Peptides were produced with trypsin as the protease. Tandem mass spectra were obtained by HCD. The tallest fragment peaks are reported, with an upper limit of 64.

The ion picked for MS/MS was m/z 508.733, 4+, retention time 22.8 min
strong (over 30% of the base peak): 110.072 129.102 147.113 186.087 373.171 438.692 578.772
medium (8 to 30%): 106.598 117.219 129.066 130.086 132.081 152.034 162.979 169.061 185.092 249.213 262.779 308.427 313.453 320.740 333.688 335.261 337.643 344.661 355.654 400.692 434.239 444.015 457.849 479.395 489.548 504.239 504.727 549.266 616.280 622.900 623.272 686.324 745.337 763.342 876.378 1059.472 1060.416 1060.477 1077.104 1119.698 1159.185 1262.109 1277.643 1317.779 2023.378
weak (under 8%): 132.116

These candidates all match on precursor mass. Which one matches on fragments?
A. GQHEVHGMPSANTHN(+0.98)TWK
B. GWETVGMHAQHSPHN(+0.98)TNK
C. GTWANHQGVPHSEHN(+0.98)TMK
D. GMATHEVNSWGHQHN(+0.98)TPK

A

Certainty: 0.99
What each peak is:
147.113: y1 +K
434.239: y3 +TW
549.266: y4 +N(+0.98)
686.324: y5 +H
578.772: y10^2
616.280: y16^3
186.087: b2 +GQ
344.661: b6^2
745.337: b7 +G
373.171: b7^2
876.378: b8 +M
438.692: b8^2
623.272: b12^2
129.102: y1-H2O
130.086: y1-NH3
169.061: b2-NH3
185.092: PS internal
110.072: H immonium